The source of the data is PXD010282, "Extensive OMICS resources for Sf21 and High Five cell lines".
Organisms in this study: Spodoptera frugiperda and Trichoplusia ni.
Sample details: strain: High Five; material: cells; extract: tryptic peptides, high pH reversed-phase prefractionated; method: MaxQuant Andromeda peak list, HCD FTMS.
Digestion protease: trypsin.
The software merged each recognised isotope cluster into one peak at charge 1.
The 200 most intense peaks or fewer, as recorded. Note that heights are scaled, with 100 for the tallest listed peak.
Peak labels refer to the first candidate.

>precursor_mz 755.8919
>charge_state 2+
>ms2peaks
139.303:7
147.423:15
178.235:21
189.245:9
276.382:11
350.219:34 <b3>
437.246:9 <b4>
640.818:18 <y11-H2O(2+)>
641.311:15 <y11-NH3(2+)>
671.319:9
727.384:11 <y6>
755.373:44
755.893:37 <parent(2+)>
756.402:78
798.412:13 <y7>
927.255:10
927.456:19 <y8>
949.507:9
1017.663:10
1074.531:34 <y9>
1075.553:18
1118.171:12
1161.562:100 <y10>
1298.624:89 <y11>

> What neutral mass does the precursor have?
Using (m/z − 1.00728) × 2, the mass is 1509.769 Da.

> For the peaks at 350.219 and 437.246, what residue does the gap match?
The interval measures 87.027 and matches serine (S), residue mass 87.032.

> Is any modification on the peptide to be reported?
No modification to report.

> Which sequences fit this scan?
1. LVHSFEAHTQSVR (confidence 0.99)

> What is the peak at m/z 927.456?
m/z 927.456 is assigned as y8, that is, the last 8 residues (EAHTQSVR), charge 1+.

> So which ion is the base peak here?
m/z 1161.562 is assigned as y10, that is, the last 10 residues (SFEAHTQSVR), charge 1+.

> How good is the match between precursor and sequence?
The calculated value is m/z 755.8917, and the resulting error is +0.3 ppm.

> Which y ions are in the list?
y6, y7, y8, y9, y10 and y11.